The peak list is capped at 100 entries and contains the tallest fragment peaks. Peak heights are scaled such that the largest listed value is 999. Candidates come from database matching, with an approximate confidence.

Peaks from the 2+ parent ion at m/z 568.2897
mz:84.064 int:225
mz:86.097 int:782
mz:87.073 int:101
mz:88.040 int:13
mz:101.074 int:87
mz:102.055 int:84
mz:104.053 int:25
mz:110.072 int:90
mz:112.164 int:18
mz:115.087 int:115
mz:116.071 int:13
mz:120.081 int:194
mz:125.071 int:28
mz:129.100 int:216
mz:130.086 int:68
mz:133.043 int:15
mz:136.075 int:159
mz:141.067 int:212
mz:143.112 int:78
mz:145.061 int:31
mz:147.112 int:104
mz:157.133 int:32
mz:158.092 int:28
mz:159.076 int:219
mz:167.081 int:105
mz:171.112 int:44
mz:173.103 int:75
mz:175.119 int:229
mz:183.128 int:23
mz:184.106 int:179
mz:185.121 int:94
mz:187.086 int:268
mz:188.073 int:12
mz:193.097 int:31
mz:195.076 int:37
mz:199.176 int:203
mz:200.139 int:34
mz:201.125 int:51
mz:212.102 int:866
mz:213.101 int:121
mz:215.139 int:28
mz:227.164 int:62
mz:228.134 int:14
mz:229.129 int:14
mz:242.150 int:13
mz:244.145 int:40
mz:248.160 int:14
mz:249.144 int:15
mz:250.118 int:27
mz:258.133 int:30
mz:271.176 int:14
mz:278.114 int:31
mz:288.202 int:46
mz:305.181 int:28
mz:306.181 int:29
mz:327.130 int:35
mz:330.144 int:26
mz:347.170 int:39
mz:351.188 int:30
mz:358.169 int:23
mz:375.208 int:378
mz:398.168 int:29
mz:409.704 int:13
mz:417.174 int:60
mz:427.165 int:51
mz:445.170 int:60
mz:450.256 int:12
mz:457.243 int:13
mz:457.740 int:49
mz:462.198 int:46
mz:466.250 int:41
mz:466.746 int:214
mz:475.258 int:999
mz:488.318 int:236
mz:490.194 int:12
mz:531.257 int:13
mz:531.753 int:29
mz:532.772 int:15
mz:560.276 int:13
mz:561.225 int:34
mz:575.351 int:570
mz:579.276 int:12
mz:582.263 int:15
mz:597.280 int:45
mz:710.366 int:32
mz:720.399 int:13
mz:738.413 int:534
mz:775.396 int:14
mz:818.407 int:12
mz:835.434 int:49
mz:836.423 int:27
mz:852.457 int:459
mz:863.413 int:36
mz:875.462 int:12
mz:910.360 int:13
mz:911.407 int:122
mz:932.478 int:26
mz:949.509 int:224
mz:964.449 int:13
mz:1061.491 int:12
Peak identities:
175.119	y1
288.202	y2
488.318	y4
575.351	y5
738.413	y6
852.457	y7
949.509	y8
475.258	y8(2+)
532.772	y9(2+)
398.168	b4
561.225	b5
158.092	y1-17
271.176	y2-17
720.399	y6-18
835.434	y7-17
932.478	y8-17
466.250	y8-18(2+)
466.746	y8-17(2+)
159.076	a2
184.106	int(PN-28)
201.125	int(SL)
212.102	int(PN)
250.118	int(NY-28)
278.114	int(NY)
327.130	int(DPN)
462.198	int(PNYS)
490.194	int(DPNY)
86.097	immonium L/I
88.040	immonium D
136.075	immonium Y
Sequence: ADPNYSLSIR, confident, 99%
Modifications: none
Calculated mass: 1134.5669 Da
Cleavages seen: 8 of 9
Neutral mass: 1134.565 Da

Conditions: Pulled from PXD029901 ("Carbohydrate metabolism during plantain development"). The sample is from Musa AAB Group. Conditions of this sample: material: fruit pulp; extract: phenol extraction, ammonium acetate precipitation, tryptic digest. Cleaved with trypsin. Instrument = Q Exactive.